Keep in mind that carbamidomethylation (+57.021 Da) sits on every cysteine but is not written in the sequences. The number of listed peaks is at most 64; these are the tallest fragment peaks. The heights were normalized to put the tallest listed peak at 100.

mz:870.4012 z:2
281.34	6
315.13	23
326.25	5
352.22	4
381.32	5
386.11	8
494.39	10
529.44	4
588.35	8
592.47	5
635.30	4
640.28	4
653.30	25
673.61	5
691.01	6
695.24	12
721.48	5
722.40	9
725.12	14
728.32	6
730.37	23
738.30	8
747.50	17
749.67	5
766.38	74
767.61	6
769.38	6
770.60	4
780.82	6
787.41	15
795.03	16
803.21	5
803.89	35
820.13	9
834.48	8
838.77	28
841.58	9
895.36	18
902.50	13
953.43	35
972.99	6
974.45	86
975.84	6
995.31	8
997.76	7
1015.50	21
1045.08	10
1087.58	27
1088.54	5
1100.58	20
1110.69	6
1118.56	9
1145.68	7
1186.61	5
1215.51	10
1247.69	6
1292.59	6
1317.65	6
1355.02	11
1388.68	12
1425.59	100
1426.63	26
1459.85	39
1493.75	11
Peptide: NSIPLDFDLGNMAAFD
Assignment confidence: very strong, 99%
Elemental formula: C77H114N18O26S | Monoisotopic mass: 1738.7872 Da | Protein's organism: Schizosaccharomyces pombe | Observed mass: 1738.788 Da | Cleavage: one end was not made by the enzyme | Order taken from the database: N1-I3, P4-L5, G10-N11, F15-D16
Peak labels: 1425.59 -> y13; 1459.85 -> b14; 953.43 -> y9; 1426.63 -> y13 iso1; 315.13 -> b3; 1015.50 -> b9; 1100.58 -> y10; 787.41 -> b7; 725.12 -> y7; 902.50 -> b8; 1388.68 -> b13; 1215.51 -> y11; 769.38 -> b7-H2O; 281.34 -> y2; 1317.65 -> b12; 1186.61 -> b11; 352.22 -> y3; 640.28 -> b6

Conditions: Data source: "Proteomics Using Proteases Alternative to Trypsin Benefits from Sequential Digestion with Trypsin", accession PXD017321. Taxonomy: Schizosaccharomyces pombe OY26. Sample conditions: strain: oy26; material: whole cell lysate; extract: in-gel digest with GluC. Protease used: Glu-C. Acquired on LTQ Orbitrap Elite with CID. Fragment m/z values are accurate only to about 0.5.